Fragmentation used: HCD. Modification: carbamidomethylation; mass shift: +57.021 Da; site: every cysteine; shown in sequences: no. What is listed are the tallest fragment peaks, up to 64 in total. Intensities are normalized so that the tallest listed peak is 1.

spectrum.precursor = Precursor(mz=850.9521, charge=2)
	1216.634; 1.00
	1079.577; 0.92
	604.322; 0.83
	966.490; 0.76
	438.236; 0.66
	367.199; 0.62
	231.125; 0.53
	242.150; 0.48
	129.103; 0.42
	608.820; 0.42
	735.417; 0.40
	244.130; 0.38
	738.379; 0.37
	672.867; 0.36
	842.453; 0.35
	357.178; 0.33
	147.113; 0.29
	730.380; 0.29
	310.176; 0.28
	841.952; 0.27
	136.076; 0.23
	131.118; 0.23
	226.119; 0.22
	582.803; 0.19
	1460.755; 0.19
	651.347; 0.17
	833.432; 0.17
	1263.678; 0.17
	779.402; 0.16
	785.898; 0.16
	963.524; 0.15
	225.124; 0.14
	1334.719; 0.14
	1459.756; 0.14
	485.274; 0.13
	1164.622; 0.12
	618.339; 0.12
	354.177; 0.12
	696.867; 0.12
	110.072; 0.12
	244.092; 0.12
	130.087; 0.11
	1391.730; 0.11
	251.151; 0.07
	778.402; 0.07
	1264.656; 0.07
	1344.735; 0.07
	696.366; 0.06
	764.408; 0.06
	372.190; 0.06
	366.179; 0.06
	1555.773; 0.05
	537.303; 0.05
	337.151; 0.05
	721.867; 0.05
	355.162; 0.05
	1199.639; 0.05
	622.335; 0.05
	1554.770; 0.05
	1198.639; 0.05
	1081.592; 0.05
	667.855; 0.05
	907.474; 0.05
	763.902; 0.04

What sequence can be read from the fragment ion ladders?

The precursor sits at m/z 850.9521 with charge 2+, so the neutral mass is 1699.890 Da.

y series, read from the C-terminus, starting from water plus a proton (19.018):
y1 147.113: +128.095 = K
y2 310.176: +163.063 = Y
y3 367.199: +57.023 = G
y4 438.236: +71.037 = A
y5 537.303: +99.067 = V
y6 651.347: +114.044 = N
y7 738.379: +87.032 = S
y9 966.490: +228.111 = a gap that could be D + L/I, or E + V, or M + P
y10 1079.577: +113.087 = L/I
y11 1216.634: +137.057 = H
y12 1344.735: +128.101 = K
Step from the last y ion to MH+: 356.16 = residues left unassigned

b ions, from the N-terminus, starting at a proton (1.007):
b(n) 357.178: +356.171 = residues left unassigned
b(n) 485.274: +128.096 = K
b(n) 622.335: +137.061 = H
b(n) 735.417: +113.082 = L/I
b(n) 963.524: +228.107 = a gap that could be D + L/I, or E + V, or M + P
b(n) 1263.678: +300.154 = residues left unassigned
b(n) 1334.719: +71.041 = A
b(n) 1391.730: +57.011 = G
Going from the last b ion to the whole peptide (MH+ minus water): 291.16 = a gap that could be K + Y

Reading, N- to C-terminus: (356.171 Da)KHL(228.107 Da)SNVAGYK (unresolved stretches are given as masses). L is written for L/I.

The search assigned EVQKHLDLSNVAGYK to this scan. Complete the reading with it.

- EVQ: calculated 356.170, observed 356.171
- DL: calculated 228.111, observed 228.107
Peptide mass: 1699.889 Da (calculated).

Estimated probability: 99%
Fragment matches: y1 = 147.11 | y2 = 310.18 | y3 = 367.20 | y4 = 438.24 | y5 = 537.30 | y6 = 651.35 | y7 = 738.38 | y9 = 966.49 | y10 = 1079.58 | y11 = 1216.63 | y11++ = 608.82 | y12 = 1344.74 | y12++ = 672.87 | b3 = 357.18 | b4 = 485.27 | b5 = 622.34 | b6 = 735.42 | b8 = 963.52 | b10++ = 582.80 | b11 = 1263.68 | b12 = 1334.72 | b12++ = 667.86 | b13 = 1391.73 | b13++ = 696.37 | y1-H2O = 129.10 | y1-NH3 = 130.09 | y11-H2O = 1198.64 | b5-H2O = 604.32 | p-H2O++ = 841.95 | int. HL = 251.15 | int. HLD = 366.18 | int. SNVA = 372.19 | immonium H = 110.07 | immonium Y = 136.08 | p-H2O++ iso1 = 842.45 | y11-H2O iso1 = 1199.64